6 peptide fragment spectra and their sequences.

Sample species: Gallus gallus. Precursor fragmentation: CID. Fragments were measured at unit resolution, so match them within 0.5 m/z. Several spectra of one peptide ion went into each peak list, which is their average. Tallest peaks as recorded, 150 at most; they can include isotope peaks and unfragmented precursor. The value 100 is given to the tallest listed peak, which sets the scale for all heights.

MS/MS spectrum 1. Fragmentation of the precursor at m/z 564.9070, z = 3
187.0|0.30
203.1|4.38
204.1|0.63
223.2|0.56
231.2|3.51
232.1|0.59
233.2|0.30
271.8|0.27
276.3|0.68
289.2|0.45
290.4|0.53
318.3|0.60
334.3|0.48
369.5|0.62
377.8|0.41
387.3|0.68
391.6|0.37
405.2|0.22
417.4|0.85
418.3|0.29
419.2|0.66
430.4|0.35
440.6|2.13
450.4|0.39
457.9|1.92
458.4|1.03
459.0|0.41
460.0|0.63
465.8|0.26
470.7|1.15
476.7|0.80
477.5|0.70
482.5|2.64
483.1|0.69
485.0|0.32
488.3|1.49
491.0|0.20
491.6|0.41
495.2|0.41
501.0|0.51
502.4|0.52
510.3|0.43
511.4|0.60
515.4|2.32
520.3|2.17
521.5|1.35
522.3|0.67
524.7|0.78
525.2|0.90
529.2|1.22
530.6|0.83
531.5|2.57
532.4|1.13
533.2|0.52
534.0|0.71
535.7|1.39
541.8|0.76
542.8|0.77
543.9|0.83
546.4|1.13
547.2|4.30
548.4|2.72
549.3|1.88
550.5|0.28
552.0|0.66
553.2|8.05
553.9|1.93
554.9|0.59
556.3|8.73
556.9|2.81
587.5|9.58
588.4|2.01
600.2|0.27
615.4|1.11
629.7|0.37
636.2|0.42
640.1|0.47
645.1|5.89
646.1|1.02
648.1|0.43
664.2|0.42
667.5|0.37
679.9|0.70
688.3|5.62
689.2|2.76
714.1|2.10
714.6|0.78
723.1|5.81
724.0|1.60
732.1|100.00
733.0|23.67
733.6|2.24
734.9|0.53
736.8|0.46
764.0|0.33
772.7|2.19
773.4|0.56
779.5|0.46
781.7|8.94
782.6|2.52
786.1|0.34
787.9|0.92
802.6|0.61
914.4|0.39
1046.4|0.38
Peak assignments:
b2+	231.2
b5+	520.3
y11++	587.5
y12++	645.1
y13++	688.3
y14++	732.1
y15++	781.7
Shortlist:
- MVSSDGSDC[+57.0215]SHLQGGR (90%)

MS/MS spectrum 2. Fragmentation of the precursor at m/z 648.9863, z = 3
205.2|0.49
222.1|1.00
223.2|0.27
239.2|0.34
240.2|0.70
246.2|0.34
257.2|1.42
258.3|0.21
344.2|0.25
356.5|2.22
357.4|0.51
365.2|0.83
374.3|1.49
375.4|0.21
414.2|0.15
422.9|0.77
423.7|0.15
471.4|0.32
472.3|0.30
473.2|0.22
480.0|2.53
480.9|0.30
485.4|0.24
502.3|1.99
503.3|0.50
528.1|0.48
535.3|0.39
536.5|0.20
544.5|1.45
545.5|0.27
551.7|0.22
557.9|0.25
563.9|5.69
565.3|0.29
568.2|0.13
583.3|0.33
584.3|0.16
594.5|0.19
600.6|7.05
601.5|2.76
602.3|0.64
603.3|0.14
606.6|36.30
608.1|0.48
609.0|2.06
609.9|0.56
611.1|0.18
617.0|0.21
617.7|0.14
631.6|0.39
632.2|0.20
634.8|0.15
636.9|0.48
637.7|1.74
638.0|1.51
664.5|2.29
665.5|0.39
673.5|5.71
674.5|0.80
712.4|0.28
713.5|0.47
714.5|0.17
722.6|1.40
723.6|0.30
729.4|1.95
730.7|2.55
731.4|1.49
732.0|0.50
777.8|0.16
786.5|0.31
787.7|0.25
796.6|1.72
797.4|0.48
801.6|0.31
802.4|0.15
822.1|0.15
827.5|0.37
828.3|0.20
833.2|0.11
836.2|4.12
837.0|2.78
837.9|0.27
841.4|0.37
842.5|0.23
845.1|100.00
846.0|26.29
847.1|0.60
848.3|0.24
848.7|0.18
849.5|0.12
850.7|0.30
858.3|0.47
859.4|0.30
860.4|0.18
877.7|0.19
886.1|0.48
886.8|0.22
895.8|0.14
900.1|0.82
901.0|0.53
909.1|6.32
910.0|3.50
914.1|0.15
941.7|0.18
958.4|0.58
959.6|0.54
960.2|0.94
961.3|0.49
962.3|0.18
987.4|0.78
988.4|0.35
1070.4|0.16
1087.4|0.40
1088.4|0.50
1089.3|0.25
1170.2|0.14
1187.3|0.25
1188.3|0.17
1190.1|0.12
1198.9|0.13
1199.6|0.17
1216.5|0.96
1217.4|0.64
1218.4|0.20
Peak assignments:
y8++	480.0
y14+++	563.9
y15+++	606.6
y12++	730.7
y14++	845.1
y15++	909.1
Shortlist:
- KKPMDEEENDQVKQAR (99%)

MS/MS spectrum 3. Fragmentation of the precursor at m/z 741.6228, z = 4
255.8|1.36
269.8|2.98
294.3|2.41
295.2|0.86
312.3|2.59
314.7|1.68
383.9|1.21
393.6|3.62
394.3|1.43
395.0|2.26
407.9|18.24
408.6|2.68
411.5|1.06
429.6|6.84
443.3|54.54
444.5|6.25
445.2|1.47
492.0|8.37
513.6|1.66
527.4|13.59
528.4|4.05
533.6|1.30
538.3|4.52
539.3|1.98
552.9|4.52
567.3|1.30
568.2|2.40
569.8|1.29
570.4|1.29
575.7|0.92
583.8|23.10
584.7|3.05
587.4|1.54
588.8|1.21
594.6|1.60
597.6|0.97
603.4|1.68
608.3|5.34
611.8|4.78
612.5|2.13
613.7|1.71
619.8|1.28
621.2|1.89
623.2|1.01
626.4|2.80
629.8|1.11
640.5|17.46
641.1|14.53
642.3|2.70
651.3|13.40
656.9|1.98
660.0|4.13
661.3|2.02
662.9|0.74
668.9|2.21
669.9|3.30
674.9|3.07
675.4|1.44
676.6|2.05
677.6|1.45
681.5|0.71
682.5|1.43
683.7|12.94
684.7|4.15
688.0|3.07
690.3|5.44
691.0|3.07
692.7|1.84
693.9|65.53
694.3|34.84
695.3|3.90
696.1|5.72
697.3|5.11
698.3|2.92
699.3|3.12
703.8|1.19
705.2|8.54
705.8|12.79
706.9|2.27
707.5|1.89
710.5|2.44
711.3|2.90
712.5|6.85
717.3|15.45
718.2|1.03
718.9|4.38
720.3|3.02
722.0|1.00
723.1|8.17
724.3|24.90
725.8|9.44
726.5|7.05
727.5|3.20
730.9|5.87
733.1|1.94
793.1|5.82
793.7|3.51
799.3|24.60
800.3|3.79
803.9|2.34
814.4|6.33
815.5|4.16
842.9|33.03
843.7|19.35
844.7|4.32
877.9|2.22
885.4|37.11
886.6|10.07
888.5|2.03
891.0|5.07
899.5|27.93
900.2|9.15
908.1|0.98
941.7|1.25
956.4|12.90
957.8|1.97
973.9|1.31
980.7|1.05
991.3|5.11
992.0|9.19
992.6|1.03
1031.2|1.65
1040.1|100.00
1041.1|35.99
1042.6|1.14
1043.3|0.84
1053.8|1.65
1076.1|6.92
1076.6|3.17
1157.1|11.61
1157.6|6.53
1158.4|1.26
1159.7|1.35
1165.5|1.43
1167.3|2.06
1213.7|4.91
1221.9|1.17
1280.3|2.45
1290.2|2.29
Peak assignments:
b2+	294.3
b6++	407.9
b7++	443.3
b8++	492.0
b9++ or y14-H2O+++	527.4
b4+	538.3
b4+ isotope	539.3
y5+	568.2
b11++	640.5
b5+	651.3
b12++	683.7
y19+++	693.9
y13++	725.8
b14++	793.1
y14++	799.3
b6+	814.4
b6+ isotope	815.5
y15++ or b15++	842.9
b7+	885.4
b7+ isotope	886.6
y16++	899.5
b16++	900.2
y17++	956.4
y19++	1040.1
y21++	1157.1
y22++	1213.7
Shortlist:
- RHPFLYAPAILSFAVDFEHALQSCCK (99%)

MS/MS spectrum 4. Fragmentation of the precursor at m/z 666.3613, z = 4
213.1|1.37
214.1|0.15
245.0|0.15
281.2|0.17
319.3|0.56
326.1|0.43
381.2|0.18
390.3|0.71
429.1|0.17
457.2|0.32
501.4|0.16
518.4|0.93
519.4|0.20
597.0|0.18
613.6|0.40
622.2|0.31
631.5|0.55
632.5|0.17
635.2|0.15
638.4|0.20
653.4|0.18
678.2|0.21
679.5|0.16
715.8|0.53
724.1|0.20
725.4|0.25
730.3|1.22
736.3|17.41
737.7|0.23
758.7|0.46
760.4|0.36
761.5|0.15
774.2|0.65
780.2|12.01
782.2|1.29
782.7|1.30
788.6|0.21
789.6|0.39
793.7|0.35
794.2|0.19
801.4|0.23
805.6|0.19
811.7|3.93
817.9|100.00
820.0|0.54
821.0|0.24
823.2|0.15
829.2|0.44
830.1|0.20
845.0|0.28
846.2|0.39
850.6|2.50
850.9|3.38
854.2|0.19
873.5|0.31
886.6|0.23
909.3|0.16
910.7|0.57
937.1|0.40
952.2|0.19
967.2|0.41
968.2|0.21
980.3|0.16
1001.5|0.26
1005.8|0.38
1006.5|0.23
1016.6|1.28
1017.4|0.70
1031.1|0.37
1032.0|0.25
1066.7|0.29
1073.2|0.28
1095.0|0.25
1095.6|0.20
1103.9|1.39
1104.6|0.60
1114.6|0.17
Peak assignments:
y13++ or y20+++	736.3
y21+++	780.2
y22-H2O+++	811.7
y22+++	817.9
y23+++	850.9
Shortlist:
- IVLMPVHTDADIDKIQLEIQAGSR (90%)

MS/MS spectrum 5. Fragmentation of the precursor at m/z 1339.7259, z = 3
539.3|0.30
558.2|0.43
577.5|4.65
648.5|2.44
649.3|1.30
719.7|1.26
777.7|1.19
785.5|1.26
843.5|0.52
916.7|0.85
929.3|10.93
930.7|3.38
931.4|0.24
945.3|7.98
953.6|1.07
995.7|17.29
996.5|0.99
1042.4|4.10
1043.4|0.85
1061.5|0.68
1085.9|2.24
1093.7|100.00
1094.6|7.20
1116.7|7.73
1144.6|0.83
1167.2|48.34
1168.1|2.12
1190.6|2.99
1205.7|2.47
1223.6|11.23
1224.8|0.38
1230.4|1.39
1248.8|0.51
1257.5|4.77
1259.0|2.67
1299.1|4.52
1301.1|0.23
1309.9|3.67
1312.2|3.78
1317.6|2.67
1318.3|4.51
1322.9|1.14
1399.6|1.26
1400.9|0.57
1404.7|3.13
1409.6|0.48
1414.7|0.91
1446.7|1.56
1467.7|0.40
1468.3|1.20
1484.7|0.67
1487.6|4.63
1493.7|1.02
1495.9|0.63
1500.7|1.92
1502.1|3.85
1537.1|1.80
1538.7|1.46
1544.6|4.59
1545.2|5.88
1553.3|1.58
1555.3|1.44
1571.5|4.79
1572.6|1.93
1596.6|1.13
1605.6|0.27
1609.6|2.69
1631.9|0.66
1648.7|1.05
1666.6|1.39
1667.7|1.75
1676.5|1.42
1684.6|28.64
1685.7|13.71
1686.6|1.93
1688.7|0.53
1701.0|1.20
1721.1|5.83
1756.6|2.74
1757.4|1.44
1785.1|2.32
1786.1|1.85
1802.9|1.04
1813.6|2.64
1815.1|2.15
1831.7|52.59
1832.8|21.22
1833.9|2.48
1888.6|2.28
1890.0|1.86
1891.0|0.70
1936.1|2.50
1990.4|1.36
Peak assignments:
y9+	929.3
y18++	995.7
y10+	1042.4
y10+ isotope	1043.4
y20++	1093.7
y21++	1167.2
y11+	1205.7
y22++	1223.6
y23++	1259.0
b27++	1544.6
b14+	1571.5
b14+ isotope	1572.6
b15+	1684.6
b15+ isotope	1685.7
b16+	1831.7
b16+ isotope	1832.8
y17+	1888.6
b35++	1936.1
Shortlist:
- LLLFPNEQLMSLTALFPVTPNCQLQYLPLAAPVFSK (90%)

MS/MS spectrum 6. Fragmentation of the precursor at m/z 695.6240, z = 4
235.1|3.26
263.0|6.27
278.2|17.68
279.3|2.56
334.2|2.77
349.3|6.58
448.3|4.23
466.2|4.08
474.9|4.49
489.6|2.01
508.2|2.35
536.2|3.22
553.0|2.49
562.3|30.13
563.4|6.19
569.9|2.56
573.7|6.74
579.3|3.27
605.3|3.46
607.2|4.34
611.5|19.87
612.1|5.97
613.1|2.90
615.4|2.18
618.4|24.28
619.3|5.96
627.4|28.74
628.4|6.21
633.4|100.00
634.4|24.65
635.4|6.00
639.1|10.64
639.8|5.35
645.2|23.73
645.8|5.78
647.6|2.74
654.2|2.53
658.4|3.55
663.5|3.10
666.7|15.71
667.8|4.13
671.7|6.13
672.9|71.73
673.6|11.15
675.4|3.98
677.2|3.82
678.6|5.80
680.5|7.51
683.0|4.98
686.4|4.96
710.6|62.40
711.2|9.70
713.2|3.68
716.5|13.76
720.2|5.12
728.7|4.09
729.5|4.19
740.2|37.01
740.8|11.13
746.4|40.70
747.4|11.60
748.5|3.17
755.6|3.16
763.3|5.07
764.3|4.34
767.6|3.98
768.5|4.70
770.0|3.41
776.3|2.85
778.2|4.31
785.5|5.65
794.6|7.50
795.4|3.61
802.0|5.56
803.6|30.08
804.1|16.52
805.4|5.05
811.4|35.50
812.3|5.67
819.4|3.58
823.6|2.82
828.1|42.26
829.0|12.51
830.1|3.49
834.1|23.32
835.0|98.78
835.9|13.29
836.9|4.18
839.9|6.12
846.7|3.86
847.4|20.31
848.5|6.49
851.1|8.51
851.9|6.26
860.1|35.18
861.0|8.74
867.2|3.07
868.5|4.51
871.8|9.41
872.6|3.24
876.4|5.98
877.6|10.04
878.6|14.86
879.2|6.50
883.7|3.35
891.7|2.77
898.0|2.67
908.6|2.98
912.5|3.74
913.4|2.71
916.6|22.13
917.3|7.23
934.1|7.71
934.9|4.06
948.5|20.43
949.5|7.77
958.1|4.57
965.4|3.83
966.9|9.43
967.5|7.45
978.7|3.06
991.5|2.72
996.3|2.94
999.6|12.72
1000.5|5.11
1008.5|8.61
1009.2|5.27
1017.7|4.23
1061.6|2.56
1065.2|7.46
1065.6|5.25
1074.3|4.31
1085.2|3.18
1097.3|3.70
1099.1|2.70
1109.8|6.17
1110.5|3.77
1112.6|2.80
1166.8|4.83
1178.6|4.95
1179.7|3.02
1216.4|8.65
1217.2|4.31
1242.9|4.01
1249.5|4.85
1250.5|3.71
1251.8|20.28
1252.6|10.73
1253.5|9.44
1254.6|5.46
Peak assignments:
a2+	235.1
b2+	263.0
y2+	278.2
b3+	334.2
y4+	448.3
b5+	508.2
y5+	562.3
y5+ isotope	563.4
b6+	607.2
b11++	627.4
y6+	633.4
y6+ isotope	634.4
b13++	711.2
y7+	746.4
y7+ isotope	747.4
b15++	803.6
y8+	847.4
y8+ isotope	848.5
b16-H2O++	851.1
b16++	860.1
b17++	916.6
y9+	948.5
y9+ isotope	949.5
b18++	966.9
b19-H2O++	1008.5
y10+	1061.6
b23++	1216.4
b24++	1251.8
Shortlist:
- MMACAVIFETRPALALITTIANVAMK (99%)